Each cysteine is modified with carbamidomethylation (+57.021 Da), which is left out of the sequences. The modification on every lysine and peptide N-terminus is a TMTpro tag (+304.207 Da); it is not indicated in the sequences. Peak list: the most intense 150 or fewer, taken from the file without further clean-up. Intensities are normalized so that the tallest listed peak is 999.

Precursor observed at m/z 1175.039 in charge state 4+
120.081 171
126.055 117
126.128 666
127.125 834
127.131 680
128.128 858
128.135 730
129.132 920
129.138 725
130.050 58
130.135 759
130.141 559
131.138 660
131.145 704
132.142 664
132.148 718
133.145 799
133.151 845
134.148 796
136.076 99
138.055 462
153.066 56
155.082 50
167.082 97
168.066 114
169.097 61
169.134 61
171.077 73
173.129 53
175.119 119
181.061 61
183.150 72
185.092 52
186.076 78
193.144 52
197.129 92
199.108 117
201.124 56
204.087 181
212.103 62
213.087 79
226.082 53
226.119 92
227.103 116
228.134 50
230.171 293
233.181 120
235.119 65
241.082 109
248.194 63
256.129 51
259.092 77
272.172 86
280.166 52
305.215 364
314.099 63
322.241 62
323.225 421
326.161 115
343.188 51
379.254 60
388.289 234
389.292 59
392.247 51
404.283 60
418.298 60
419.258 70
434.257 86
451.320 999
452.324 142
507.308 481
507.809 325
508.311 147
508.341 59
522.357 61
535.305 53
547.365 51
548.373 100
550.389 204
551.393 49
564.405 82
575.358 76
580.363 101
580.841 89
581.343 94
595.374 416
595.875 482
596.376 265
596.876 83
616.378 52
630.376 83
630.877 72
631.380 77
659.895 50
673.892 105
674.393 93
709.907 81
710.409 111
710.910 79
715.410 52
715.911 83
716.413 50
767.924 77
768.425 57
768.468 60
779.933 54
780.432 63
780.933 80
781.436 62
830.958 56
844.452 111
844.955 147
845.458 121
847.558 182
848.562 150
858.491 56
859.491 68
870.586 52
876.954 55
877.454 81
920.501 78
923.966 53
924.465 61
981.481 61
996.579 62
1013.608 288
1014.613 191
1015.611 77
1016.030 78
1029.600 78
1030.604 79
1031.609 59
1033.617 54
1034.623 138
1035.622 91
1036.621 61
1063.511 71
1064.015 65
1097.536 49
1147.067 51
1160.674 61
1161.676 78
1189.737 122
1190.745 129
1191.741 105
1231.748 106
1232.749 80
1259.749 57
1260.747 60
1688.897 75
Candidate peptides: {"NRPLLDFVSMEELNAMDDY[+79.9663]DS[+79.9663]EDDNDWRPTVVK": "80%", "NRPLLDFVS[+79.9663]MEELNAMDDYDS[+79.9663]EDDNDWRPTVVK": "10%"}
Observed mass: 4696.127 Da
Interpreted peaks, assuming the first: 451.320 [y1]; 129.132 [reporter]; 128.128 [reporter]; 133.151 [reporter]; 127.125 [reporter]; 133.145 [reporter]; 134.148 [reporter]; 130.135 [reporter]; 128.135 [reporter]; 129.138 [reporter]; 132.148 [reporter]; 131.145 [reporter]; 127.131 [reporter]; 126.128 [reporter]; 132.142 [reporter]; 131.138 [reporter]; 130.141 [reporter]; 595.875 [y7++ isotope]; 507.308 [b6++]; 595.374 [y7++]; 305.215 [tag ion]; 507.809 [b6++ isotope]; 1013.608 [b6]; 596.376 [y7++ 2nd isotope]; 550.389 [y2]; 1014.613 [b6 isotope]; 847.558 [y5]; 120.081 [F immonium]; 848.562 [y5 isotope]; 508.311 [b6++ 2nd isotope]; 452.324 [y1 isotope]; 1190.745 [y7 isotope]; 1189.737 [y7]; 710.409 [y9++ isotope]; 1231.748 [a8]; 1191.741 [y7 2nd isotope]; 673.892 [b9++]; 136.076 [Y immonium]; 581.343 [b7++ isotope]; 674.393 [b9++ isotope]; 580.841 [b7++]; 596.876 [y7++ 3rd isotope]; 630.376 [b8++]; 709.907 [y9++]; 1232.749 [a8 isotope]; 710.910 [y9++ 2nd isotope]; 1161.676 [b7 isotope]; 1015.611 [b6 2nd isotope]; 631.380 [b8++ 2nd isotope]; 575.358 [b2]; 630.877 [b8++ isotope]; 419.258 [b1]; 996.579 [b6-NH3]; 981.481 [y14-H3PO4++]; 1160.674 [b7]; 924.465 [y13-H3PO4++ isotope]; 1260.747 [b8 isotope]; 768.468 [b4-NH3]; 1259.749 [b8]; 923.966 [y13-H3PO4++]; 547.365 [a2]; 551.393 [y2 isotope]

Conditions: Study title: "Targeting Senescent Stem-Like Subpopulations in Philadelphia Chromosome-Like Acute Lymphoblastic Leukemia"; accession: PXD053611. Sample: Mus musculus. The enzyme used for digestion was trypsin. Recorded with HCD fragmentation (instrument: Q Exactive HF).